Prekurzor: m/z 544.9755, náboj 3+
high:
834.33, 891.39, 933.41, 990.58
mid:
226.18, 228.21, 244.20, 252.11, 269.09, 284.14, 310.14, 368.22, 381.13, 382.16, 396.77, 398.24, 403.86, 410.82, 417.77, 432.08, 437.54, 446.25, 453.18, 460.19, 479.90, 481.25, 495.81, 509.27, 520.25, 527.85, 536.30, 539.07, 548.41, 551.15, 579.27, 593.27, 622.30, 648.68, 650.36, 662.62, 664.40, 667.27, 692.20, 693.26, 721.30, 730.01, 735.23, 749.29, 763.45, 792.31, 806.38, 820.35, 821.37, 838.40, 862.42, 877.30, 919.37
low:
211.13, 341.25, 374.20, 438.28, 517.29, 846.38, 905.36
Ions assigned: 310.14 = y2 | 438.28 = b4 | 509.27 = b5 | 520.25 = y4 | 539.07 = p-18^3 | 622.30 = b6 | 650.36 = y5-17 | 662.62 = b12^2 | 667.27 = y5 | 838.40 = b8
Match: (pyro)-QRVAALTDKFPLYK
Confidence: 99%
Formula: C77H121N19O20
Calculated monoisotopic mass: 1631.9035 Da
Precursor mass error: +0.7 ppm
Measured neutral mass: 1631.905 Da
Order taken from the database: Q1-A4, T7-D8, P11-L12, Y13-K14

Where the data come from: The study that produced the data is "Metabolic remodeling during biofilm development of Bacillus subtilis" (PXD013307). The sample material stems from Bacillus subtilis subsp. subtilis NCIB 3610 = ATCC 6051 = DSM 10. Conditions of this sample: strain: NCIB 3610; material: pellicle biofilm cells; time: 28 h. Proteolysis: trypsin. Tandem mass spectra were obtained by HCD. The fragment scans are low resolution (about ±0.5 m/z).